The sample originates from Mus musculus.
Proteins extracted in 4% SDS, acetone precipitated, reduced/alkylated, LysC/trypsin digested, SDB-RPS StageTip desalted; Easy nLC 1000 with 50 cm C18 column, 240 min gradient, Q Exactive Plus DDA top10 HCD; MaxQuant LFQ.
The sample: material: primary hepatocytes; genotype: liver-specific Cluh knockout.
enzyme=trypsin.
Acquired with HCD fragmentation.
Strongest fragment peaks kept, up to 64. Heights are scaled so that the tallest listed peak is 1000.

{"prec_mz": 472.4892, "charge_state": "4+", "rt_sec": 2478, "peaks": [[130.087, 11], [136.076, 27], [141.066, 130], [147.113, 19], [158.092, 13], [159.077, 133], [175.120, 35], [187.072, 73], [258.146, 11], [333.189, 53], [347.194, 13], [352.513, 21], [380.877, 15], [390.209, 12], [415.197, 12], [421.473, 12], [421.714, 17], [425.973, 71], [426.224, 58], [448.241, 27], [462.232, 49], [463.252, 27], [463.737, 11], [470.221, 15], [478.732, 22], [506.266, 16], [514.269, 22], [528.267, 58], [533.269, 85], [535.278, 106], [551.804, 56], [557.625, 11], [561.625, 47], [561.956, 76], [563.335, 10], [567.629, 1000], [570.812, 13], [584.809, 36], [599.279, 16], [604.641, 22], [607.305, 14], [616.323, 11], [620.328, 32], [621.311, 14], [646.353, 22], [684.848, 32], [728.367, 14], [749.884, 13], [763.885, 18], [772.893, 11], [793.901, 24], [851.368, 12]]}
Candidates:
1. GEPSERESRNVLAESAR (0.99)
Chemical formula: C75H127N27O30
Mass error: +1.8 ppm
Explained intensity: 69%
Bonds covered: 11 of 16
Measured neutral mass: 1885.928 Da
Matched peaks: y15^3+ = 567.63; a2 = 159.08; y14^3+ = 535.28; y5 = 533.27; b2 = 187.07; y15^4+ = 425.97; y15^4+ M+1 = 426.22; y10^2+ = 551.80; y3 = 333.19; y4 = 462.23; y1 = 175.12; y12^3+ = 463.25; y14-17^2+ = 793.90; y6 = 646.35; PSERE internal = 599.28; y13^3+ = 506.27; y1-17 = 158.09; ERE internal = 415.20; y11^2+ = 616.32